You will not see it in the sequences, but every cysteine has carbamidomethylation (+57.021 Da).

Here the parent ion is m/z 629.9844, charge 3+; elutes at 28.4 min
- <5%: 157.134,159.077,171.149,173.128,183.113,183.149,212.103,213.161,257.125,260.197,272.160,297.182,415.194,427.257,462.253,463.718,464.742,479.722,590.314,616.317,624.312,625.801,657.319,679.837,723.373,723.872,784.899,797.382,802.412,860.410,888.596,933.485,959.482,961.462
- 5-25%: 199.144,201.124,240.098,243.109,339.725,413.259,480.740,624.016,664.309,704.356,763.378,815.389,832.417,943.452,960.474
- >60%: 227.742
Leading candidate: ASQQELSALQQNQSDLK (99%)
Chemical formula: C77H130N24O31; Precursor mass error: -1.1 ppm; Matched intensity: 30%; Backbone bonds with an ion: 10 of 16
Peak annotations: y6+ = 704.356, y8+ = 960.474, b8+ = 815.389, y7+ = 832.417, y8++ = 480.740, y8-NH3+ = 943.452, y2+ = 260.197, b2+ = 159.077, y11++ = 616.317, b6+ = 657.319, internal LSA = 272.160, y4+ = 462.253, prec-NH3+++ = 624.312, y5+ = 590.314, b8-H2O+ = 797.382, b4+ = 415.194

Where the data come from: Cleaved with trypsin. These are HCD spectra.